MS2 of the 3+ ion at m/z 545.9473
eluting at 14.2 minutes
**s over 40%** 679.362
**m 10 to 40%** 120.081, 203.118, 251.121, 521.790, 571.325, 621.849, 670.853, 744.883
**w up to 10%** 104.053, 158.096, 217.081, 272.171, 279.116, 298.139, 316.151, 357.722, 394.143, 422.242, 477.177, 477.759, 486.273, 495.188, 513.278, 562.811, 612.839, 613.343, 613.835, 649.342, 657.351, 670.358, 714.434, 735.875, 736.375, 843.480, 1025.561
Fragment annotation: y2 272.171 | y6 714.434 | y6^2 357.722 | y7 843.480 | y7^2 422.242 | y8^2 486.273 | y9^2 521.790 | y10^2 571.325 | y11^2 621.849 | y12^2 679.362 | y13^2 744.883 | b2 279.116 | b3 394.143 | b4 495.188 | y8-NH3^2 477.759 | y9-NH3^2 513.278 | y10-NH3^2 562.811 | y11-H2O^2 612.839 | y12-H2O^2 670.358 | y12-NH3^2 670.853 | y13-H2O^2 735.875 | y13-NH3^2 736.375 | b4-H2O 477.177 | a2 251.121 | int DT 217.081 | int DTV-H2O 298.139 | int DTV 316.151 | Imm-M 104.053 | Imm-F 120.081 | y11-H2O^2 13C 613.343
Proposed peptide: FMDTVAQETGKRPR, firm
Calculated mass: 1634.8199 Da; Share of listed intensity explained: 90%; Cleavages seen: 9 of 13; Protein: Pyridoxal phosphate homeostasis protein (Amuc_1763, B2UMM5); Residues: 106-119; Neutral mass: 1634.820 Da

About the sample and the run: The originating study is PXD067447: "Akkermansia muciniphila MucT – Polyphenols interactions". The sample was taken from Akkermansia muciniphila ATCC BAA-835. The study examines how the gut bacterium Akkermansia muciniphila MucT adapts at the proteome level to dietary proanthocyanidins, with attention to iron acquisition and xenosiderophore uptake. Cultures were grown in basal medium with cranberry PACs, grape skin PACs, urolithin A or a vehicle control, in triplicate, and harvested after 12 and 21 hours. Recorded for this sample: strain: MucT (ATCC BAA-835); material: cells; medium: basal medium; treatment: vehicle control; time: 21 h. Digestion enzyme: trypsin. For these measurements the instrument was Orbitrap Exploris 480 and fragmentation was done by HCD.